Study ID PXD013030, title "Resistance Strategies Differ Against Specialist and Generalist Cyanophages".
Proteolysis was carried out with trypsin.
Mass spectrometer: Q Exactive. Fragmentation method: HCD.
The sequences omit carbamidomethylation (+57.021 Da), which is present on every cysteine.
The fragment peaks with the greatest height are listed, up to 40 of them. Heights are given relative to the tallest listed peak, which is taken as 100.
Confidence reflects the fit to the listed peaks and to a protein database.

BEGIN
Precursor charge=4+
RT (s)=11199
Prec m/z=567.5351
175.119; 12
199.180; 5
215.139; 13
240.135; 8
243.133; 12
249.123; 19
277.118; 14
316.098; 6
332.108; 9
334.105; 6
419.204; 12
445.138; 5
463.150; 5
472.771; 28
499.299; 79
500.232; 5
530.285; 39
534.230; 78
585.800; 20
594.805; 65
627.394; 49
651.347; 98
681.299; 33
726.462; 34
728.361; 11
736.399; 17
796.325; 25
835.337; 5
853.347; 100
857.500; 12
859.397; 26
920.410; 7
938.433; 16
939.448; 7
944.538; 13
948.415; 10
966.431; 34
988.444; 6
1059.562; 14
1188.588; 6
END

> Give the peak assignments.
175.12 y1 +R; 499.30 y4 +PVQ; 627.39 y5 +K; 594.81 y10^2; 651.35 y11^2 +L; 736.40 y13^2 +GL; 419.20 b3 +RFD; 534.23 b4 +D; 681.30 b5 +F; 796.33 b6 +D; 853.35 b7 +G; 966.43 b8 +L; 585.80 y10-H2O^2; 835.34 b7-H2O; 948.42 b8-H2O; 938.43 a8; 316.10 int DSM-H2O; 334.11 int DSM

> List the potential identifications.
RFDDFDGLLDDSMIKPVQR 99%

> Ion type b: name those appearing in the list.
b3, b4, b5, b6, b7 and b8.

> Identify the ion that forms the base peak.
The ion at m/z 853.347 is b7, corresponding to the first 7 residues (RFDDFDG), charge 1+.

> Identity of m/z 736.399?
m/z 736.399 = y13^2; the last 13 residues (GLLDDSMIKPVQR), charge 2+.

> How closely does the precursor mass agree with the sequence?
The mass error is +2.7 ppm, as the calculated m/z is 567.5336.